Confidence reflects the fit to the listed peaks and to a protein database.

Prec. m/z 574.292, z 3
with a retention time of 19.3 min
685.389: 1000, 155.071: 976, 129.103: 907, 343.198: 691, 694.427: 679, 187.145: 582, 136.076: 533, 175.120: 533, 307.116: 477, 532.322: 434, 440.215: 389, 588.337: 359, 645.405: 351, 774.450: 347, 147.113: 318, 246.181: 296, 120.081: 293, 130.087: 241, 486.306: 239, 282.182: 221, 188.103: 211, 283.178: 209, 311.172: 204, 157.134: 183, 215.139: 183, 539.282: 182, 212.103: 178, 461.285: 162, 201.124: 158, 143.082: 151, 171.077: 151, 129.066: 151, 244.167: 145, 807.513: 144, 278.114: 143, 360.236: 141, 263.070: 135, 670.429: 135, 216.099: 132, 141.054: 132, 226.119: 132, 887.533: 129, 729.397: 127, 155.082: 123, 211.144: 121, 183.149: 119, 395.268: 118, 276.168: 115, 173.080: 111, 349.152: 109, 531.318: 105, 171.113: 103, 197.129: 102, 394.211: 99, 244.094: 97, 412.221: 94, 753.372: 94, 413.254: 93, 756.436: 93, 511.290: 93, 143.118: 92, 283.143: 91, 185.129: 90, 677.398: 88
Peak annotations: 175.120 y1 | 188.103 a2 | 216.099 b2 | 360.236 y3 | 461.285 y4 | 532.322 y5 | 645.405 y6 | 756.436 y7-H2O | 774.450 y7 | 887.533 y8
Possible sequences:
1) NTQDIDM[+15.9949]IELATGKR, probability 99%
Mods: oxidation on M7; Elemental formula: C70H121N21O27S; Theoretical neutral mass: 1719.8461 Da; Matched intensity: 16%; Source protein: Protein TolB (tolB, A0A0K2GGW8); Residues: 232-246; Protein's organism: Nitrospira moscoviensis; Measured neutral mass: 1719.854 Da

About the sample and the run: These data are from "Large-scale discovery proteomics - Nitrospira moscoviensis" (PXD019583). Sample origin: Nitrospira moscoviensis. The sample: strain: M-1; genome: NZ_CP011801.1; material: cells; medium: NOB mineral salts medium with nitrite; setting: membrane bioreactor, steady state; extract: membrane protein fraction (DDM solubilised). The proteins had been digested by trypsin. These spectra were measured on Q Exactive.